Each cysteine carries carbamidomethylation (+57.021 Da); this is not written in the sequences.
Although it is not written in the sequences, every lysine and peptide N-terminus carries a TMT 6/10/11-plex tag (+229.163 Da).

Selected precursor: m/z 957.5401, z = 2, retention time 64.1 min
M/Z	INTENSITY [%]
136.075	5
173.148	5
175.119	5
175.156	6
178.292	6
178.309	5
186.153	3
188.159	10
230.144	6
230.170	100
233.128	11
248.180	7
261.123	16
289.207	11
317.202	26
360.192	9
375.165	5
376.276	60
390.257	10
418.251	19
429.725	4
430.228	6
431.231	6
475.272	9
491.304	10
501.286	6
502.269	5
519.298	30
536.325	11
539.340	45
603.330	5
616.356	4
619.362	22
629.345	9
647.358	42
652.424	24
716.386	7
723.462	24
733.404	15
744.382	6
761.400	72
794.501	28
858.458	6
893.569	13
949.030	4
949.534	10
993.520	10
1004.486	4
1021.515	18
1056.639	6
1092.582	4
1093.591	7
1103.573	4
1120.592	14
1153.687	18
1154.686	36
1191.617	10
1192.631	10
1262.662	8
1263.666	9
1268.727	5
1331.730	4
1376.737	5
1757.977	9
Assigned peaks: 376.276 is y1 +K | 539.340 is y2 +Y | 652.424 is y3 +L | 723.462 is y4 +A | 794.501 is y5 +A | 893.569 is y6 +V | 1056.639 is y7 +Y | 1153.687 is y8 +P | 317.202 is b1 +S | 418.251 is b2 +T | 519.298 is b3 +T | 647.358 is b4 +Q | 761.400 is b5 +N | 858.458 is b6 +P | 1021.515 is b7 +Y | 1120.592 is b8 +V | 1191.617 is b9 +A | 1262.662 is b10 +A | 501.286 is b3-H2O | 629.345 is b4-H2O | 744.382 is b5-NH3 | 1004.486 is b7-NH3 | 1103.573 is b8-NH3 | 289.207 is a1 | 390.257 is a2 | 491.304 is a3 | 619.362 is a4 | 733.404 is a5 | 993.520 is a7 | 949.030 is precursor-NH3 2+ | 233.128 is int(PY-CO) | 261.123 is int(PY) | 360.192 is int(PYV) | 375.165 is int(NPY) | 431.231 is int(PYVA) | 502.269 is int(PYVAA) | 136.075 is Y immonium | 230.170 is intact tag | 1192.631 is b9 13C | 1263.666 is b10 13C
Top candidate: STTQNPYVAALYK, 0.99
Elemental formula: C82[13C]8H142N18[15N]2O25
Calculated monoisotopic mass: 1913.0664 Da
Error: -0.4 ppm
Intensity explained: 81%
Bonds covered: 12 of 12
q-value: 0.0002
Species: Mus musculus

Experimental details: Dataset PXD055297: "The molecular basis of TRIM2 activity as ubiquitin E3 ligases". The study's record names Homo sapiens and Mus musculus. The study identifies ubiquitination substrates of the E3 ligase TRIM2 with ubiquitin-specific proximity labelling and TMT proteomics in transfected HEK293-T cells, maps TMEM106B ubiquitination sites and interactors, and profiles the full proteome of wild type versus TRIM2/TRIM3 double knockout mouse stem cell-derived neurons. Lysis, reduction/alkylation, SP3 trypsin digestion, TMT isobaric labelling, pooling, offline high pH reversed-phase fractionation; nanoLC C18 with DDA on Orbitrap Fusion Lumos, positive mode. Sample details: method: TMT isobaric labelling, high pH reversed-phase fractionation, nanoLC-MS/MS DDA; fraction: fraction 3. Proteins were proteolysed with trypsin. Fragmentation type: HCD.